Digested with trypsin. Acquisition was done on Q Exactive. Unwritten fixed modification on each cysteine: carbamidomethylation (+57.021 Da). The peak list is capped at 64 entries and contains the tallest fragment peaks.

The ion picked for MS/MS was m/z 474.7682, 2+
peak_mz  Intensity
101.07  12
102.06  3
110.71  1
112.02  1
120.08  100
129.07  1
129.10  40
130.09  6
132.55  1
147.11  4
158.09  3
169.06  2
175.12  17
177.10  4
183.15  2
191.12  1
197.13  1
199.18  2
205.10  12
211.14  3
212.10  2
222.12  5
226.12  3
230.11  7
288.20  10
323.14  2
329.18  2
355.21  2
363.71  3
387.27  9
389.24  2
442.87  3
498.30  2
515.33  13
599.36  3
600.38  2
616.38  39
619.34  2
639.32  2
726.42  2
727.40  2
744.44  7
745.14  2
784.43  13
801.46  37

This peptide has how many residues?
Number of residues: 8.

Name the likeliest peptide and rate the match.
FGQTQVLR
Assignment confidence: 99%

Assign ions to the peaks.
m/z 120.08: immonium F
m/z 158.09: y1-NH3
m/z 175.12: y1
m/z 177.10: a2
m/z 205.10: b2
m/z 212.10: internal QT-H2O
m/z 230.11: internal QT
m/z 288.20: y2
m/z 329.18: internal TQV
m/z 363.71: y6-H2O++
m/z 387.27: y3
m/z 498.30: y4-NH3
m/z 515.33: y4
m/z 616.38: y5
m/z 727.40: y6-NH3
m/z 744.44: y6
m/z 784.43: y7-NH3
m/z 801.46: y7

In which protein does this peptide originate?
Flagellar filament outer layer protein (HMPREF9195_02104, A0AA87TE87, Treponema medium), residues 318 to 325 (not unique: other genes encoding it, 1).